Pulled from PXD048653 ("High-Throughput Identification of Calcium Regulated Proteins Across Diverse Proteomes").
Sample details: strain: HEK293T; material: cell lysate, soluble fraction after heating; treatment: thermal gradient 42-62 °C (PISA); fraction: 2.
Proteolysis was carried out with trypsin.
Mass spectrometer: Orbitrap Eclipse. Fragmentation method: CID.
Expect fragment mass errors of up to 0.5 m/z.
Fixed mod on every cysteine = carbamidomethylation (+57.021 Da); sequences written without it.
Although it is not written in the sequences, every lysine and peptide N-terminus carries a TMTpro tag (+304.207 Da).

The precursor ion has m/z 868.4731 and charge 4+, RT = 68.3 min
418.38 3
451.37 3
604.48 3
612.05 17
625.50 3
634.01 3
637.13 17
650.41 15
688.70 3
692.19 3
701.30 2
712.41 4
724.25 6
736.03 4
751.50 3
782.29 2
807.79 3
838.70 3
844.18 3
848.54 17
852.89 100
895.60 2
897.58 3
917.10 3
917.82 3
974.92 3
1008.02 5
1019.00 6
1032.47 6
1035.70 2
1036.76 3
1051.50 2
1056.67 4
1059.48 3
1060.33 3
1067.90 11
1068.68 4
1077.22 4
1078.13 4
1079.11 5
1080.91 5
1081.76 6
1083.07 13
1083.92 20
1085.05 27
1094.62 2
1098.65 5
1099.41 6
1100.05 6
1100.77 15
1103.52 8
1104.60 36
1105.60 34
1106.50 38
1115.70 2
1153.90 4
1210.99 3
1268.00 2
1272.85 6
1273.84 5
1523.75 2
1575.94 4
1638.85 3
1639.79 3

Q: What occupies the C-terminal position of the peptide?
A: Lysine, written K.

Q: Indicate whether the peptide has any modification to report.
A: Reportable modification: yes; oxidation on M4.

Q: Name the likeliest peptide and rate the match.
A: LGEM[Oxidation]WNNTAADDKQPYEKK (confidence 99%)

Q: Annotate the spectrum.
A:
ion	m/z
y5 2+	637.13
y10 2+	1067.90
y11 2+	1103.52
b14 2+	1100.05
y5	1272.85
y5 isotope	1273.84
y12 2+	1153.90
b4	751.50
b3	604.48
y1	451.37
b12 isotope	1639.79
b12	1638.85
b1	418.38
y7 2+	917.10
b11	1523.75
b6	1051.50
y14 2+	1268.00

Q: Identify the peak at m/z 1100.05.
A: Ion b14 2+ is the peak at m/z 1100.05: the first 14 residues (LGEMWNNTAADDKQ), charge 2+.

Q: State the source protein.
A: High mobility group protein B1 (HMGB1, P09429), residues 129 to 147.

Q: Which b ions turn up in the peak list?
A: b1, b3, b4, b6, b11, b12 and b14.